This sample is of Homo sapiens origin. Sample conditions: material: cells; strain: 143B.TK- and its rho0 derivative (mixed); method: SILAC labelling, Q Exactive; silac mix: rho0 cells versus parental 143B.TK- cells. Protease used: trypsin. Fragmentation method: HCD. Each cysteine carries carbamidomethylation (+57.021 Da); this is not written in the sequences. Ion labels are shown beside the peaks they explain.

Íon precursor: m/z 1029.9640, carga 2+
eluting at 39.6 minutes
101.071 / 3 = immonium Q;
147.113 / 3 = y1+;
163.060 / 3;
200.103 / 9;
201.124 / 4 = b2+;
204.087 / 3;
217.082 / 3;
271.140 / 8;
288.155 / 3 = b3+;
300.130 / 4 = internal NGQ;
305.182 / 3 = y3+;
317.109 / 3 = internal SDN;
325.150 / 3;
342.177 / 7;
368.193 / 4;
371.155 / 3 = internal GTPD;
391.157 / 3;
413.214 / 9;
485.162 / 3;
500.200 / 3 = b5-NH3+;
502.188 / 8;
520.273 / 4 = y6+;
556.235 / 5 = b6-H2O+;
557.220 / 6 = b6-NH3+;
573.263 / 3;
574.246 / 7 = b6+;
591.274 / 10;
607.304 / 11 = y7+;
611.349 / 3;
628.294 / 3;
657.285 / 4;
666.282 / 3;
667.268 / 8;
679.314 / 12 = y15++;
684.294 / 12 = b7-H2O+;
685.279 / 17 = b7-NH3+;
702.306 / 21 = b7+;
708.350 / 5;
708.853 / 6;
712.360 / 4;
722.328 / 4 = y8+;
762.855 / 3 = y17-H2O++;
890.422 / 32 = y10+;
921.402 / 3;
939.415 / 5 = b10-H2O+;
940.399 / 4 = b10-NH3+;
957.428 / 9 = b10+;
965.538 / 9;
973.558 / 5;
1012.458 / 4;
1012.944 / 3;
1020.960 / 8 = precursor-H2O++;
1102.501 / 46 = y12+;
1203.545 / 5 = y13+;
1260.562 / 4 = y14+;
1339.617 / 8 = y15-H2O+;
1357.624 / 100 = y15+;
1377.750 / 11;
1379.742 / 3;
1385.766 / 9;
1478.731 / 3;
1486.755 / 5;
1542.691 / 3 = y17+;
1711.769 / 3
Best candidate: SLSDNGQPGTPDPADSGGTSAK
Probability correct: 99%
PTMs: none
Formula: C82H131N25O37
Matched intensity: 68%
Protein's organism: Homo sapiens
Observed mass: 2057.913 Da